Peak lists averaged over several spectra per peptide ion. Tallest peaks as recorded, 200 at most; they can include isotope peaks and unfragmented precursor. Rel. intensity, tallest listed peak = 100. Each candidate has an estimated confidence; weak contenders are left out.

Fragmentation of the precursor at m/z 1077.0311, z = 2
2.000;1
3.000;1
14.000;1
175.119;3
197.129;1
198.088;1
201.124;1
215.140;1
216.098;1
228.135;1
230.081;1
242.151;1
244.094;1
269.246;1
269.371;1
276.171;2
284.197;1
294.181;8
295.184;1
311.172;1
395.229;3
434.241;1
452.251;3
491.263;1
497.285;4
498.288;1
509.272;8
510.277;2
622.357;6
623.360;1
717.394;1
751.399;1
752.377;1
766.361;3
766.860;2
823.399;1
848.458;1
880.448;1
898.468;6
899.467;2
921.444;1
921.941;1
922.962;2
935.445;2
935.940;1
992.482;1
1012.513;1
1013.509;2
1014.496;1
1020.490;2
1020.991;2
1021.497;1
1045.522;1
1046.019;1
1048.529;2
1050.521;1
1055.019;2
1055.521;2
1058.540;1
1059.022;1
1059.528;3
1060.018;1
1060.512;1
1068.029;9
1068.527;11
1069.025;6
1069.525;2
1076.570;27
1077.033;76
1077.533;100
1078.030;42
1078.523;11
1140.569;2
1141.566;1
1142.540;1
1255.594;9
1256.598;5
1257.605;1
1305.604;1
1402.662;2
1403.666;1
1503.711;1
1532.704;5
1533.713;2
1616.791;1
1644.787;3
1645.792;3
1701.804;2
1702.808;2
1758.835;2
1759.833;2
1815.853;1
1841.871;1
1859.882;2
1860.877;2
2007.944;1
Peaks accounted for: y2 +FK at 294.181 | y3 +T at 395.229 | y4 +G at 452.251 | y5 +G at 509.272 | y6 +L at 622.357 | y7 +E at 751.399 | y8 +F at 898.468 | y10 +ED at 1142.540 | y11 +Y at 1305.604 | y16++ at 935.445 | y18++ +GL at 1020.490 | b3 +IGL at 284.197 | b8 at 848.458 | b10 +YE at 1140.569 | b11 +D at 1255.594 | b12 +F at 1402.662 | b13++ +E at 766.361 | b14 +L at 1644.787 | b15 +G at 1701.804 | b16 +G at 1758.835 | b17 +T at 1859.882 | y2-H2O at 276.171 | y4-H2O at 434.241 | y5-H2O at 491.263 | b17-H2O at 1841.871 | b17-H2O++ at 921.444 | a14 at 1616.791 | parent-H2O++ at 1068.029 | parent++ at 1077.033 | internal-LT-H2O at 197.129 | internal-GGT-H2O at 198.088 | internal-LT at 215.140 | internal-GGT at 216.098 | internal-LGG at 228.135 | y2 iso1 at 295.184 | y5 iso1 at 510.277 | y6 iso1 at 623.360 | b13++ iso1 at 766.860 | y8 iso1 at 899.467 | b17-H2O++ iso1 at 921.941 | y16++ iso1 at 935.940 | y18++ iso1 at 1020.991 | y18++ iso2 at 1021.497 | parent-H2O++ iso1 at 1068.527 | parent-H2O++ iso2 at 1069.025 | parent-H2O++ iso3 at 1069.525 | parent++ iso1 at 1077.533 | parent++ iso2 at 1078.030 | parent++ iso3 at 1078.523 | b10 iso1 at 1141.566 | b11 iso1 at 1256.598 | b11 iso2 at 1257.605 | b12 iso1 at 1403.666 | b14 iso1 at 1645.792 | b15 iso1 at 1702.808 | b16 iso1 at 1759.833 | b17 iso1 at 1860.877
Potential peptides:
* IGLTGSYRYEDFELGGTFK (99%)
Elemental formula: C99H145N23O31 | Theoretical neutral mass: 2152.0477 Da | Share of listed intensity explained: 82% | Protein match: Protease 7 (ompT, P09169) | Protein positions: 201-219 | Species: Escherichia coli | Order not shown by the fragments: G2-L3, T4-R8, F18-K19

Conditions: organism=Escherichia coli. The technique used to fragment the peptides was HCD.